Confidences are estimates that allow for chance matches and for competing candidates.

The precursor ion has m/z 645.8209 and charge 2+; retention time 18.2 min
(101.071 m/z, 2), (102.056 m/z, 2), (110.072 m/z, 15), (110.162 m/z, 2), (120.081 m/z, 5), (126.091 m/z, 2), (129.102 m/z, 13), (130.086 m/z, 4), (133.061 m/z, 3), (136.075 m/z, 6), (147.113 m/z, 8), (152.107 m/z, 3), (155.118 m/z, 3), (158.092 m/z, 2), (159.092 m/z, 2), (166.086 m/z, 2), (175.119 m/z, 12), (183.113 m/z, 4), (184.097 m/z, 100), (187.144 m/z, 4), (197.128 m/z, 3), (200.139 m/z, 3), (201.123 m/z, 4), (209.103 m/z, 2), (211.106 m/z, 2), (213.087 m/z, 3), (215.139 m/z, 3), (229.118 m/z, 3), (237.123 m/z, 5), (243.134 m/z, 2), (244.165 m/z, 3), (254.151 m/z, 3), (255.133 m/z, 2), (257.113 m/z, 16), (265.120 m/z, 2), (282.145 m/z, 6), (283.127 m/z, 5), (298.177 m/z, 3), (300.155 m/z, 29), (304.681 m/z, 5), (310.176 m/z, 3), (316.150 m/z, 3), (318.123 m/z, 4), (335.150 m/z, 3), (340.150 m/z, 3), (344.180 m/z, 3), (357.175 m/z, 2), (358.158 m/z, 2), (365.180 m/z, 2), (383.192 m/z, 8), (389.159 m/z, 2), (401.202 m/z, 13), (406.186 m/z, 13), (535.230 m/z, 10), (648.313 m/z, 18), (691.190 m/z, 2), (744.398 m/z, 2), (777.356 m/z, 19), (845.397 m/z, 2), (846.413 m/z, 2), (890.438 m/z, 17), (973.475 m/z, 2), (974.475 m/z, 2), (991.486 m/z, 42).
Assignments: 175.12: y1 +R, 335.15: y2 +C[Carbamidomethyl], 406.19: y3 +A, 535.23: y4 +E, 648.31: y5 +I, 777.36: y6 +E, 890.44: y7 +L, 991.49: y8 +T, 300.16: b2 +AK[Succinyl], 401.20: b3 +T, 158.09: y1-NH3, 318.12: y2-NH3, 389.16: y3-NH3, 316.15: y5-NH3++, 973.48: y8-H2O, 282.15: b2-H2O, 283.13: b2-NH3, 383.19: b3-H2O, 187.14: internal TL-CO, 197.13: internal TL-H2O, 215.14: internal TL, 243.13: internal LE, 344.18: internal TLE, 102.06: imm E, 974.48: y8-H2O isotope
Top hit: AK[Succinyl]TLEIEAC[Carbamidomethyl]R [very strong]
Calculated mass: 1289.6286 Da; Backbone bonds with an ion: 8 of 9; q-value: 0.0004; Measured neutral mass: 1289.627 Da

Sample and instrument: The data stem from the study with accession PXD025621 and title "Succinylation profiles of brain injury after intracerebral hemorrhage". The analysed material came from Mus musculus. The study asks how lysine succinylation of brain proteins changes after intracerebral hemorrhage in mice. Hemorrhage was induced by collagenase injection into the left striatum, with saline-injected sham controls. Brain tissue was taken 3 days later for label-free quantitative succinylproteomics, with three biological replicates per group. Recorded for this sample: strain: C57BL/6; material: brain tissue; treatment: sham (saline injection); time: 3 days after surgery; extract: succinyllysine-enriched peptides. Enzymatic digestion was performed using trypsin. Recorded with HCD fragmentation (instrument: Q Exactive HF).